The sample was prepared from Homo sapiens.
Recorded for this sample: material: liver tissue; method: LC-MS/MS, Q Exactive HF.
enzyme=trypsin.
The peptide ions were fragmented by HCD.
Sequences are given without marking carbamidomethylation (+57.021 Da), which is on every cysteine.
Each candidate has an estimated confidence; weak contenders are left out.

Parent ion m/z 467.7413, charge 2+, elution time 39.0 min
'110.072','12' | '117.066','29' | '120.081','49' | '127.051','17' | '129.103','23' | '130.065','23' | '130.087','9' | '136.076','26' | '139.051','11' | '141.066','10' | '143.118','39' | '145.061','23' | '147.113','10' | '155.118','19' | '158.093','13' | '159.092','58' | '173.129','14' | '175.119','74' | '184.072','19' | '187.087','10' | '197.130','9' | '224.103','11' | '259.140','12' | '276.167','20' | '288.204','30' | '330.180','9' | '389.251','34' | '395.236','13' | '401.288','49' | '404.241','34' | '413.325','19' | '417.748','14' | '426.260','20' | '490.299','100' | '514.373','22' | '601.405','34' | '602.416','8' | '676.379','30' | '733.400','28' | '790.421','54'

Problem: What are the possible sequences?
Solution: GSGGWTLTR
P(correct): 99%

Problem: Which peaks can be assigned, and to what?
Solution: 117.066 is a2, 127.051 is b2-H2O, 145.061 is b2, 158.093 is y1-NH3, 159.092 is immonium W, 175.119 is y1, 184.072 is b3-H2O, 259.140 is y2-NH3, 276.167 is y2, 330.180 is y5-NH3^2+, 389.251 is y3, 490.299 is y4, 676.379 is y5, 733.400 is y6, 790.421 is y7

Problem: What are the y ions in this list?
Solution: y1, y2, y3, y4, y5, y6 and y7.

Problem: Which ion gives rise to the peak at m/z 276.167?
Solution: Ion: y2. m/z: 276.167. Corresponds to the last 2 residues (TR), charge 1+.

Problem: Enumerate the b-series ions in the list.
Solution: b2.